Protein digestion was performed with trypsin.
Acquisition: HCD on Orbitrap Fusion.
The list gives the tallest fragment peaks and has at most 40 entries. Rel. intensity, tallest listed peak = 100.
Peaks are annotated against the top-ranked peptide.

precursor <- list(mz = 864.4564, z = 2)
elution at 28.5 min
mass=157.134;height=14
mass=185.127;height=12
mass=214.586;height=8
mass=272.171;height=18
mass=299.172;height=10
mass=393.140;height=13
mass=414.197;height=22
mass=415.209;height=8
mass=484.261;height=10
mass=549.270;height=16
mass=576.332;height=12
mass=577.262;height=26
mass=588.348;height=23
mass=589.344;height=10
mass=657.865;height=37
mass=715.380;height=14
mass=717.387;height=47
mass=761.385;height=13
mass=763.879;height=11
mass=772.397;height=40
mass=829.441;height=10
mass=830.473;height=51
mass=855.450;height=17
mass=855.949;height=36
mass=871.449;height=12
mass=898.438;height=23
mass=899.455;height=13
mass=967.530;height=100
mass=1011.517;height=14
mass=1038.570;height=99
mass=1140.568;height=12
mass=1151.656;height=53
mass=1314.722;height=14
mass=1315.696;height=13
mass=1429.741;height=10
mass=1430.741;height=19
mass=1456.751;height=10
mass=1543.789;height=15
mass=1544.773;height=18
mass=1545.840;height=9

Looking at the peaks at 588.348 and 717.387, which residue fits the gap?
Difference 129.039, in line with glutamate (E) (residue mass 129.043).

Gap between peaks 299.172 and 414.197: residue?
The gap equals 115.025 and corresponds to aspartate (D), which has a residue mass of 115.027.

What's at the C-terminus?
Residue: arginine (R).

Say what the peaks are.
a2 at 157.134; b2 at 185.127; y2 at 272.171; b3 at 299.172; int NDY at 393.140; b4 at 414.197; y8++ at 484.261; a5 at 549.270; y10++ at 576.332; b5 at 577.262; y5 at 588.348; y11++ at 657.865; y12++ at 715.380; y6 at 717.387; b7 at 761.385; y13-NH3++ at 763.879; y13++ at 772.397; y7 at 830.473; precursor-H2O++ at 855.450; precursor-NH3++ at 855.949; b8 at 898.438; y8 at 967.530; b9 at 1011.517; y9 at 1038.570; b10 at 1140.568; y10 at 1151.656; y11 at 1314.722; y12 at 1429.741; b13 at 1456.751; y13 at 1543.789

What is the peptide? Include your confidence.
AINDYLAHLETSKPR (0.99)

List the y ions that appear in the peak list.
y2, y5, y6, y7, y8, y9, y10, y11, y12 and y13.

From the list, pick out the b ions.
b2, b3, b4, b5, b7, b8, b9, b10 and b13.

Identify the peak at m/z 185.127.
The identity of the m/z 185.127 peak is b2: the first 2 residues (AI), charge 1+.